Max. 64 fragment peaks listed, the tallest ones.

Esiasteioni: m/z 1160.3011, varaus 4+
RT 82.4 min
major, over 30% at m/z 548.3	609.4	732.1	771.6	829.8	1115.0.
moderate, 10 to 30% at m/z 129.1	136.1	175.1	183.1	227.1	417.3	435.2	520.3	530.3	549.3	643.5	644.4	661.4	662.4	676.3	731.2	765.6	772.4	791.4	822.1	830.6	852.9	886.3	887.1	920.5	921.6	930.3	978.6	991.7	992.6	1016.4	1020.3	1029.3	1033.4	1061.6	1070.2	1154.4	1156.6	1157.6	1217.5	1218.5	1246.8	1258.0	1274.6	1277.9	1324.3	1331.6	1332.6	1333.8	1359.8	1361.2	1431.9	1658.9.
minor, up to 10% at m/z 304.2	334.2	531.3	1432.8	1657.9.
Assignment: ENQEVVRSSEEQNLESLITFKEESQYPLGGPEAEDQMLER
Estimated probability: 99%
Modifications: none
Molecular formula: C196H309N53O75S
Calculated monoisotopic mass: 4637.1715 Da
Backbone bonds with an ion: 14 of 39
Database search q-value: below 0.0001
Protein's organism: Mus musculus
Order not fixed by the main ion series: E1-N13, E15-Q25, P27-L28, P31-A33
Explained peaks:
- y1, 175.1
- y2, 304.2
- y3, 417.3
- y4, 548.3
- y5, 676.3
- y6, 791.4
- y7, 920.5
- y10, 1217.5
- y10++, 609.4
- y11, 1274.6
- y12, 1331.6
- y14++, 771.6
- y15++, 852.9
- b13++, 765.6
- b14++, 822.1
- b26+++, 1033.4
- y4-H2O, 530.3
- b2-NH3, 227.1
- Y immonium, 136.1
- y4 isotope, 549.3
- y10 isotope, 1218.5
- y12 isotope, 1332.6

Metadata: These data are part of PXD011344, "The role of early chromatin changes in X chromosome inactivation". Organism(s): Mus musculus. Conditions of this sample: strain: TX1072 female embryonic stem cell line or derived clone; material: embryonic stem cell nuclear extract; extract: anti-FLAG immunoprecipitation, on-bead digest. Cleaved with trypsin. Instrument and fragmentation method: Orbitrap Fusion, HCD. Fragments were measured at unit resolution, so match them within 0.5 m/z.